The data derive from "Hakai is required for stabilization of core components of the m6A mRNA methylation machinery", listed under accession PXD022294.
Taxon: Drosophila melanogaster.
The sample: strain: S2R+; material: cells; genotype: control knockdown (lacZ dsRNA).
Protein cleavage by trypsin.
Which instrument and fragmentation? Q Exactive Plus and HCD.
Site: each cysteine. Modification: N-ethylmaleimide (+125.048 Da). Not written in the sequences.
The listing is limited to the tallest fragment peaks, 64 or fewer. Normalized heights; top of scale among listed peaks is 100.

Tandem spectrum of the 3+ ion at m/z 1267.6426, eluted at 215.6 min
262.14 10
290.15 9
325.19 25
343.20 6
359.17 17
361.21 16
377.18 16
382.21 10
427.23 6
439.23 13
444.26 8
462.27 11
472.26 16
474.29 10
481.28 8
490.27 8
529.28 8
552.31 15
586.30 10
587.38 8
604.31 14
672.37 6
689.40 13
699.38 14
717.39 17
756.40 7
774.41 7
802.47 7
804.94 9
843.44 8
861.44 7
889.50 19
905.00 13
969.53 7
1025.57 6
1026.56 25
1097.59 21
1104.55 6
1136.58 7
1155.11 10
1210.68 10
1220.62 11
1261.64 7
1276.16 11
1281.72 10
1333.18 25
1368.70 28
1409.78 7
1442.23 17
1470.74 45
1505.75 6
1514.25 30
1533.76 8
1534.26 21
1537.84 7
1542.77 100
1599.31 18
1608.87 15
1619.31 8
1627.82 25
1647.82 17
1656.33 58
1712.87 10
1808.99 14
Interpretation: AAFSLGGLGSGFANNEEELQSLAQQALAHSSQLIVDK
Estimated probability: 0.99
Elemental formula: C165H262N46O57
Theoretical neutral mass: 3799.9017 Da
Precursor mass error: +1.1 ppm
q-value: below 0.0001
Protein's organism: Drosophila melanogaster
Neutral mass: 3799.906 Da
Residues whose order the peaks leave open: A1-F3, N15-E18, L19-Q20, S21-L22, S31-Q32, D36-K37
What each peak is: y(2)+ = 262.14 | b(3)+ = 290.15 | y(3)-H2O+ = 343.20 | b(4)-H2O+ = 359.17 | y(3)+ = 361.21 | b(4)+ = 377.18 | a(5)+ = 462.27 | b(5)-H2O+ = 472.26 | y(4)+ = 474.29 | b(5)+ = 490.27 | b(6)-H2O+ = 529.28 | b(7)-H2O+ = 586.30 | y(5)+ = 587.38 | b(7)+ = 604.31 | a(8)+ = 689.40 | b(8)-H2O+ = 699.38 | b(8)+ = 717.39 | b(9)-H2O+ = 756.40 | b(9)+ = 774.41 | y(7)+ = 802.47 | y(15)++ = 804.94 | b(10)-H2O+ = 843.44 | b(10)+ = 861.44 | y(8)+ = 889.50 | y(17)++ = 905.00 | y(19)++ = 1025.57 | y(9)+ = 1026.56 | y(10)+ = 1097.59 | b(13)+ = 1136.58 | y(11)+ = 1210.68 | p-H2O+++ = 1261.64 | y(23)++ = 1276.16 | y(12)+ = 1281.72 | y(24)++ = 1333.18 | y(25)++ = 1368.70 | y(13)+ = 1409.78 | y(26)++ = 1442.23 | y(27)++ = 1470.74 | y(28)-NH3++ = 1505.75 | y(28)++ = 1514.25 | y(29)-H2O++ = 1533.76 | y(29)-NH3++ = 1534.26 | y(14)+ = 1537.84 | y(29)++ = 1542.77 | y(30)++ = 1599.31 | y(15)+ = 1608.87 | y(31)-NH3++ = 1619.31 | y(31)++ = 1627.82 | y(32)-NH3++ = 1647.82 | y(32)++ = 1656.33 | y(33)++ = 1712.87 | y(17)+ = 1808.99